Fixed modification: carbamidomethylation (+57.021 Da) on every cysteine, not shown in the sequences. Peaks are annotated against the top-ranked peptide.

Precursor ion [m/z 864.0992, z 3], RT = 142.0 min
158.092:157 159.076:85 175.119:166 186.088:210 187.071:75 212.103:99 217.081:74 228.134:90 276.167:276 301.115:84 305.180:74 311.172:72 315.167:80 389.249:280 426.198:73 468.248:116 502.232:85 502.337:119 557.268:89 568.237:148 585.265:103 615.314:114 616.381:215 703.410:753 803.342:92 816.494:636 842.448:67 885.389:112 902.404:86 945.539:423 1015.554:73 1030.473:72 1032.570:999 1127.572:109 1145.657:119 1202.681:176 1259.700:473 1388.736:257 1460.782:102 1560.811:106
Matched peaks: 158.092 -> a2, 159.076 -> internal EG-CO, 175.119 -> y1, 186.088 -> b2, 187.071 -> internal EG, 217.081 -> internal SE, 228.134 -> internal VQ, 276.167 -> y2, 301.115 -> internal AND, 315.167 -> internal ISN, 389.249 -> y3, 502.337 -> y4, 557.268 -> a6, 568.237 -> b6-NH3, 585.265 -> b6, 616.381 -> y5, 703.410 -> y6, 803.342 -> b8, 816.494 -> y7, 885.389 -> b9-NH3, 902.404 -> b9, 945.539 -> y8, 1015.554 -> y9-NH3, 1030.473 -> b10, 1032.570 -> y9, 1145.657 -> y10, 1202.681 -> y11, 1259.700 -> y12, 1388.736 -> y13, 1560.811 -> y15
Peptide candidates:
1. NANDGISMVQTAEGGLSEISNILTR, 99%
Monoisotopic mass: 2589.2704 Da
Mass error: +2.1 ppm
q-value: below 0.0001
Measured neutral mass: 2589.276 Da
Order taken from the database: N1-A2, N3-I6, S7-M8, T11-A12

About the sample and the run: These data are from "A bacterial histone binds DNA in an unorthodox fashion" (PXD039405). The sample was digested using trypsin. Fragmentation = HCD.